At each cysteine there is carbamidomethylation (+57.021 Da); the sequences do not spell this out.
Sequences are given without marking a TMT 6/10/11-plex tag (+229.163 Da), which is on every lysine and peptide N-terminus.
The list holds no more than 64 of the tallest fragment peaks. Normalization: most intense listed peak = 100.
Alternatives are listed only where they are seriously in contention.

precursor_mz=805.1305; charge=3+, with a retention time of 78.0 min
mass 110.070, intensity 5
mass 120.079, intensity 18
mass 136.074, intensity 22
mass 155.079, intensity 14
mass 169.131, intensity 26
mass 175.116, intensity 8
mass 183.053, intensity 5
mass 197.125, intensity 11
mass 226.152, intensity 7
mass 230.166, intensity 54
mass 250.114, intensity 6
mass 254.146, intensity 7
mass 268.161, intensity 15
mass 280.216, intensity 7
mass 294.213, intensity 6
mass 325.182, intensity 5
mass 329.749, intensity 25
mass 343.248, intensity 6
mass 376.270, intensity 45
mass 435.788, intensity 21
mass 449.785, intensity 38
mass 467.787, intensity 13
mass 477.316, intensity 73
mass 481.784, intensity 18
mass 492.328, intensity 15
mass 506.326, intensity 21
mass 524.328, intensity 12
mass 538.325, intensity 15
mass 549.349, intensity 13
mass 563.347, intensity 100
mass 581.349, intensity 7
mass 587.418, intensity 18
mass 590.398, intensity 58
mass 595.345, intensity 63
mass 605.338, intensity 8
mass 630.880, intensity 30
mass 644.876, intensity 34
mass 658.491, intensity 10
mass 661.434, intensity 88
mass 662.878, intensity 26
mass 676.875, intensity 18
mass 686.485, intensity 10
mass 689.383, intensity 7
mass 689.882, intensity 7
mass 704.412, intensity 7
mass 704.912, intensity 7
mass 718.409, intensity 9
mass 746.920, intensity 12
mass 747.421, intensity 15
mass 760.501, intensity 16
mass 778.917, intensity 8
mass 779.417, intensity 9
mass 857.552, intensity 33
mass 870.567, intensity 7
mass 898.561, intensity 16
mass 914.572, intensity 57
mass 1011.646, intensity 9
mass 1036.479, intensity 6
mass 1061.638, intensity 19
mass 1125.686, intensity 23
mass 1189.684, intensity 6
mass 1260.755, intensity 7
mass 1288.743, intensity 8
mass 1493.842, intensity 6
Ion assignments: 120.079 imm. F; 136.074 imm. Y; 155.079 internal GP; 169.131 internal PV-CO; 197.125 internal PV; 230.166 intact tag; 254.146 internal GPV; 268.161 internal PVA; 294.213 b1++; 325.182 internal GPVA; 376.270 y1; 477.316 y2; 481.784 b4++; 538.325 b5++; 587.418 b1; 590.398 y3; 595.345 b6++; 658.491 a2; 661.434 y4; 676.875 b7++; 686.485 b2; 760.501 y5; 778.917 b9++; 779.417 b9++ M+1; 857.552 y6; 898.561 b4-CH4SO; 914.572 y7; 1011.646 b5-CH4SO; 1061.638 y8; 1125.686 b6-CH4SO; 1189.684 b6; 1288.743 b7-CH4SO
First choice: KVM[Oxidation]EINYFGPVALTK
Conf.: confident, 99%
Modified residues: oxidation on M3; Chemical formula: C104[13C]12H188N21[15N]3O28S; Monoisotopic mass: 2412.4059 Da; Matched intensity: 62%; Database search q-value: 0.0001; Protein match: Dehydrogenase/reductase SDR family member 7B (Dhrs7b, Q99J47); Residues: 159-173; Protein's organism: Mus musculus; Precursor neutral mass: 2412.370 Da

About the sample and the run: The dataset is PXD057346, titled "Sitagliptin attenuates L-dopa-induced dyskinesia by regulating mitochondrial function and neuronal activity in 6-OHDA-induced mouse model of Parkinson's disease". Sample organism: Mus musculus. Experimental condition: run type: fraction series; material: striatum; mixed conditions: vehicle + L-dopa and sitagliptin + L-dopa; fraction: fraction 01. The protease used was trypsin. The mass spectrometer used was Orbitrap Exploris 240, with HCD as the fragmentation method.